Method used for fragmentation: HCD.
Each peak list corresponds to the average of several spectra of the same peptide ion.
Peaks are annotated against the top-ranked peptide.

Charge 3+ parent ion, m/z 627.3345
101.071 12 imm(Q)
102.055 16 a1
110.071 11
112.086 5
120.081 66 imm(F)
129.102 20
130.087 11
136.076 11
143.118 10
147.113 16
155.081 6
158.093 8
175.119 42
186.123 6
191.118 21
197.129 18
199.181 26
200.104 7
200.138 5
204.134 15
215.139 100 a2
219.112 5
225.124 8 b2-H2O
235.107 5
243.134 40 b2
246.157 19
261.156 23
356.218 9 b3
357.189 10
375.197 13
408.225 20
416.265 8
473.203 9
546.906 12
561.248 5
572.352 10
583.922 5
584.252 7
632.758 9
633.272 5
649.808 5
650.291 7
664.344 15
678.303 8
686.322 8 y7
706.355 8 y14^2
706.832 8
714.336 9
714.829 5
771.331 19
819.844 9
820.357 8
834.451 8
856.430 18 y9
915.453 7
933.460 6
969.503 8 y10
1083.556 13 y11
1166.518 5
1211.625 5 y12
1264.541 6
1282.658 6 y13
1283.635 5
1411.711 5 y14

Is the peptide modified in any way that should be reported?
Yes. To report: a sodium ion in place of a proton on the C-terminus.

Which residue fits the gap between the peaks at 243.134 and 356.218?
Gap of 113.084 observed, consistent with residue mass 113.084 for leucine or isoleucine (L/I).

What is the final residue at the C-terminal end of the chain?
Lysine, symbol K.

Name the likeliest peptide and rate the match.
- ELLIEAQNLGLGAQFGGK, carrying a sodium ion in place of a proton (+21.982 Da) at an undetermined site	very strong

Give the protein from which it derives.
Fumarate hydratase class I, aerobic (fumA, P0AC33), residues 275 to 292.